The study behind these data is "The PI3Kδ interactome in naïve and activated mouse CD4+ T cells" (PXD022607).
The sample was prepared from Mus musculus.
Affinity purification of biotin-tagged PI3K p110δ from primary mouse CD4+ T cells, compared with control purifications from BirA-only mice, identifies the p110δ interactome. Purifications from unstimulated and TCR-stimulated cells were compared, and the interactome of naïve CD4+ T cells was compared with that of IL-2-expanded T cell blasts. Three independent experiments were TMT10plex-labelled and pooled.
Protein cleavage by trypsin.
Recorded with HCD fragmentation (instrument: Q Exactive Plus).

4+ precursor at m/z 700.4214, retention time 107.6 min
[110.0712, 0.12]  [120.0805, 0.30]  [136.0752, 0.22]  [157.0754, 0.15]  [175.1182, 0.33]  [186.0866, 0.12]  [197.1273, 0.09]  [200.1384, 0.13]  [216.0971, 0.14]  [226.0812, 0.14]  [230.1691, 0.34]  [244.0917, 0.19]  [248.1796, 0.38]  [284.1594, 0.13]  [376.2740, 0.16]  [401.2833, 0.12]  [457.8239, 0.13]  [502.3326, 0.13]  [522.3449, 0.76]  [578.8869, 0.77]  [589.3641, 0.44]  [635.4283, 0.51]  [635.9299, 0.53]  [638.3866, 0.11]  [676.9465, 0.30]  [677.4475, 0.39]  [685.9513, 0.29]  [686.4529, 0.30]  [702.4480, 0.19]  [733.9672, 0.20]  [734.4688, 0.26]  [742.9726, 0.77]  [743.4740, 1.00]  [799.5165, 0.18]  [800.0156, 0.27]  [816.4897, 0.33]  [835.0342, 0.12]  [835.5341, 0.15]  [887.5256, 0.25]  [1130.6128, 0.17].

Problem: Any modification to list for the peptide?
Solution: Yes. What should be reported: a TMT 6/10/11-plex tag on the N-terminus and a TMT 6/10/11-plex tag on K3.

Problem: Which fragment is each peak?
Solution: 175.1182 -> y(1), 401.2833 -> y(3), 502.3326 -> y(4), 589.3641 -> y(5), 702.4480 -> y(6), 816.4897 -> y(7), 887.5256 -> y(8), 1130.6128 -> y(10), 457.8239 -> b(4)^2, 522.3449 -> b(5)^2, 578.8869 -> b(6)^2, 635.4283 -> b(7)^2, 685.9513 -> b(8)^2, 742.9726 -> b(9)^2, 799.5165 -> b(10)^2, 835.0342 -> b(11)^2, 676.9465 -> b(8)-18^2, 733.9672 -> b(9)-18^2, 186.0866 -> internal AN, 216.0971 -> internal TN, 226.0812 -> internal NE-18, 244.0917 -> internal NE, 230.1691 -> whole tag, 635.9299 -> b(7)^2 iso1, 677.4475 -> b(8)-18^2 iso1, 686.4529 -> b(8)^2 iso1, 734.4688 -> b(9)-18^2 iso1, 743.4740 -> b(9)^2 iso1, 800.0156 -> b(10)^2 iso1, 835.5341 -> b(11)^2 iso1

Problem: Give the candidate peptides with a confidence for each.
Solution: (+229.16)-TLK(+229.16)LEILTNLANEANISTLLR (almost certain, 99%)

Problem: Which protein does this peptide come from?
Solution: AP-3 complex subunit beta-1 (Ap3b1, Q9Z1T1), residues 388 to 408.

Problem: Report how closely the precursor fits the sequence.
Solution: Expected m/z 700.4243; deviation -4.2 ppm.

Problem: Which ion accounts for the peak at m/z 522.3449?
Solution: m/z 522.3449: b(5)^2, the first 5 residues (TLKLE), charge 2+.

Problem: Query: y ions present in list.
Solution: y1, y3, y4, y5, y6, y7, y8 and y10.